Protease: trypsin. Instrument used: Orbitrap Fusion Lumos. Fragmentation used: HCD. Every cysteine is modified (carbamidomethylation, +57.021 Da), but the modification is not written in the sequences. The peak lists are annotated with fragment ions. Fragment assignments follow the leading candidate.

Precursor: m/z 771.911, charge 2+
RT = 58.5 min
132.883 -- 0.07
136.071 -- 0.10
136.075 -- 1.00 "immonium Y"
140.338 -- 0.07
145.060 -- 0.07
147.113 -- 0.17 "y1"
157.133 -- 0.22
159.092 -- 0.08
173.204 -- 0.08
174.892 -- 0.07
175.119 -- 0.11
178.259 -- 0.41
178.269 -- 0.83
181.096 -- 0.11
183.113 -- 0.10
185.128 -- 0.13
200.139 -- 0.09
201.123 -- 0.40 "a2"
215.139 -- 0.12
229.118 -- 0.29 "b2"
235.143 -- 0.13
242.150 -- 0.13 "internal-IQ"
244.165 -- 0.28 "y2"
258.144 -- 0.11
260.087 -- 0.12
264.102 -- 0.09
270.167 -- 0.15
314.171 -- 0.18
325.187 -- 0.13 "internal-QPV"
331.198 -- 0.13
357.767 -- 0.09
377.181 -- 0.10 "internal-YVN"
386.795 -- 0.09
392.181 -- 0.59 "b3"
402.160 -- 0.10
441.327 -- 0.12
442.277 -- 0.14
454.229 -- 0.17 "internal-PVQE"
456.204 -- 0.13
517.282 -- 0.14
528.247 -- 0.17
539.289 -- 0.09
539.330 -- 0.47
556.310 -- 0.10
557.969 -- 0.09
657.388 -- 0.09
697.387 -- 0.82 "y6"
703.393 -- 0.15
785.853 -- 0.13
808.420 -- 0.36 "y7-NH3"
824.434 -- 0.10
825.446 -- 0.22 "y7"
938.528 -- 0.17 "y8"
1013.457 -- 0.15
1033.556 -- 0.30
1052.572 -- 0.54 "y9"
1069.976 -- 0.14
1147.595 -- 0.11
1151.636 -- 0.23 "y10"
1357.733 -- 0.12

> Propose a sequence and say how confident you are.
DLYVNIQPVQEPK - 0.99

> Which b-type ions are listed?
b2 and b3.